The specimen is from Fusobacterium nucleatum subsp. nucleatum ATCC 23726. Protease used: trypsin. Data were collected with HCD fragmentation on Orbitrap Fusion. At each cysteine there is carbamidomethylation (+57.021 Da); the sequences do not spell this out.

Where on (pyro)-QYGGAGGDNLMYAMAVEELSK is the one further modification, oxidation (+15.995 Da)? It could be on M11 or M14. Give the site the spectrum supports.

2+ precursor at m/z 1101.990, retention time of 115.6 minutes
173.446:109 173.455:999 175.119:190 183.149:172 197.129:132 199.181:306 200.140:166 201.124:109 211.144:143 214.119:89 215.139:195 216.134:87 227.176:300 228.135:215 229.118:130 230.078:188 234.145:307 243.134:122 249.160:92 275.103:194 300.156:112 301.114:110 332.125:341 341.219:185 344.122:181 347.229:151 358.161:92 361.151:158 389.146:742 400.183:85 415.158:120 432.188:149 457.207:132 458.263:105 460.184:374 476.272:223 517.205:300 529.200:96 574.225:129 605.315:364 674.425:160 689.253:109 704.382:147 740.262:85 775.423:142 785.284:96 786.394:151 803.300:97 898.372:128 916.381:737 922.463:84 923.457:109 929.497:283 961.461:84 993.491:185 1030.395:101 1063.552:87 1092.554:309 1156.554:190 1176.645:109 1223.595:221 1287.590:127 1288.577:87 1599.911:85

Position of the modification: M14. Written out: (pyro)-QYGGAGGDNLMYAM(ox)AVEELSK. y8 at 922.463, y9 at 993.491 and y10 at 1156.554 will fit M14 but will not fit M11.

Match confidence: secure, 99%
Ion assignments:
| m/z | ion |
|---|---|
| 200.140 | int(NL-CO) |
| 201.124 | int(LS) |
| 215.139 | int(EL-CO) |
| 216.134 | y2-H2O |
| 228.135 | int(NL) |
| 229.118 | int(VE) |
| 230.078 | int(DN) |
| 234.145 | y2 |
| 243.134 | int(EL) |
| 275.103 | b2 |
| 300.156 | int(AVE) |
| 301.114 | int(AGGD) |
| 332.125 | b3 |
| 344.122 | int(GGDN) |
| 347.229 | y3 |
| 358.161 | int(VEE) |
| 361.151 | a4 |
| 389.146 | b4 |
| 400.183 | int(GDNL) |
| 432.188 | a5 |
| 458.263 | y4-H2O |
| 460.184 | b5 |
| 476.272 | y4 |
| 517.205 | b6 |
| 574.225 | b7 |
| 605.315 | y5 |
| 689.253 | b8 |
| 704.382 | y6 |
| 775.423 | y7 |
| 785.284 | b9-H2O |
| 803.300 | b9 |
| 898.372 | b10-H2O |
| 916.381 | b10 |
| 922.463 | y8 |
| 929.497 | y9-CH4SO |
| 993.491 | y9 |
| 1030.395 | b11-NH3 |
| 1092.554 | y10-CH4SO |
| 1156.554 | y10 |
| 1223.595 | y11-CH4SO |
| 1287.590 | y11 |